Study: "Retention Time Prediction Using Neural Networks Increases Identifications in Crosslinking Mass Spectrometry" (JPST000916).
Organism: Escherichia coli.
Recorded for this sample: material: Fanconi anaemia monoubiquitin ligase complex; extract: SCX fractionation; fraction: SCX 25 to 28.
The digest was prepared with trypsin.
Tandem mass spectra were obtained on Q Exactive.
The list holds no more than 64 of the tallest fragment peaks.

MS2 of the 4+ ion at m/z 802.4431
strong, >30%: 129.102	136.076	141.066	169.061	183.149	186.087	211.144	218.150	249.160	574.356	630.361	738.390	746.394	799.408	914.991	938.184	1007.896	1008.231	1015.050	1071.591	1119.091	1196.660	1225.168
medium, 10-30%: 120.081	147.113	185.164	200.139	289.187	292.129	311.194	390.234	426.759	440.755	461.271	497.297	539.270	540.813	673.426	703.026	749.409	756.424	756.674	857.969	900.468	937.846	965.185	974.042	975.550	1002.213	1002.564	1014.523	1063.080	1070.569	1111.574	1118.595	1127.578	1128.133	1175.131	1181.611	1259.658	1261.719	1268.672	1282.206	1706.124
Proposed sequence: ANPLYQKHIISINDLSRDDLNLVLATAAK 99%
Calculated mass: 3205.7459 Da
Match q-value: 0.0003
From protein: Aspartate carbamoyltransferase catalytic subunit (pyrB, P0A788)
Neutral mass: 3205.743 Da
Order not shown by the fragments: A1-N2, Y5-K7, S11-I12, D14-L22
Peak annotations:
129.102,y1-H2O
136.076,Y immonium
147.113,y1
169.061,b2-NH3
183.149,int. PL-CO
186.087,b2
200.139,y2-H2O
211.144,int. PL
218.150,y2
289.187,y3
292.129,int. YQ
390.234,y4
461.271,y5
574.356,y6
630.361,int. PLYQK
673.426,y7
857.969,y16++
914.991,y17++
937.846,y25+++
938.184,y25+++ iso1
975.550,y26+++
1007.896,y27+++
1008.231,y27+++ iso1
1015.050,y19++
1063.080,y20-NH3++
1071.591,y20++
1128.133,y21++
1196.660,y22++